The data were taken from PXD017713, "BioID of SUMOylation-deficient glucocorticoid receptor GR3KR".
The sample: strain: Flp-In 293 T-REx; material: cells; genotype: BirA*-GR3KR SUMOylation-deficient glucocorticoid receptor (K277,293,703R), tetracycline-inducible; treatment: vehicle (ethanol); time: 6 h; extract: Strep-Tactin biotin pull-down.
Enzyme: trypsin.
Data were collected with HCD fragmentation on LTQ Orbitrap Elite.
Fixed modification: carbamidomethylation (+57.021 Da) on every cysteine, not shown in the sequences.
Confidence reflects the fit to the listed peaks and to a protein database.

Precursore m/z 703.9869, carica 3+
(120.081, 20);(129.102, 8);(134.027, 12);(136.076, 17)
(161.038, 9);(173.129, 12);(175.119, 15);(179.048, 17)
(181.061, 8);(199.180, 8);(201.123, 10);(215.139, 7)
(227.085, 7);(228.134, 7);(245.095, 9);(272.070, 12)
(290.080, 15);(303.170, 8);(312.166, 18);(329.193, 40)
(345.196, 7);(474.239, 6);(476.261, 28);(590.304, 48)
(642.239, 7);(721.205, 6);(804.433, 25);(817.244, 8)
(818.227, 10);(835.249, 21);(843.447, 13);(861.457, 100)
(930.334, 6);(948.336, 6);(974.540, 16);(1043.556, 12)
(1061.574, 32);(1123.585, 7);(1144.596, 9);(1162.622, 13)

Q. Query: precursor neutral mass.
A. It is 2108.939 Da, since (m/z − 1.00728) × 3 gives that value.

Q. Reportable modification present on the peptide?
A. Modified: yes (deamidation on Q2).

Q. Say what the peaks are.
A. {"120.081": "F immonium", "173.129": "int(SL-CO)", "175.119": "y1", "201.123": "int(SL)", "215.139": "int(LT)", "228.134": "int(NL)", "272.070": "b2-H2O", "290.080": "b2", "312.166": "y3-NH3", "329.193": "y3", "476.261": "y4", "590.304": "y5", "721.205": "b7", "804.433": "y7", "817.244": "b8-H2O", "818.227": "b8-NH3", "835.249": "b8", "843.447": "y8-H2O", "861.457": "y8", "948.336": "b9", "974.540": "y9", "1043.556": "y10-H2O", "1061.574": "y10", "1162.622": "y11"}

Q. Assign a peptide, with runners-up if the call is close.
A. CQ[+0.9840]GSGDDNLTSLGTLNFPGR
Assignment confidence: probable

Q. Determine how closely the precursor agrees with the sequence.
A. Error in ppm: -2.1 (calculated m/z 703.9884).

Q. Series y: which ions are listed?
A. y1, y3, y4, y5, y7, y8, y9, y10 and y11.

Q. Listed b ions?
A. b2, b7, b8 and b9.

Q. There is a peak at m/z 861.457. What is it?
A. The ion y8 accounts for m/z 861.457: the last 8 residues (GTLNFPGR), charge 1+.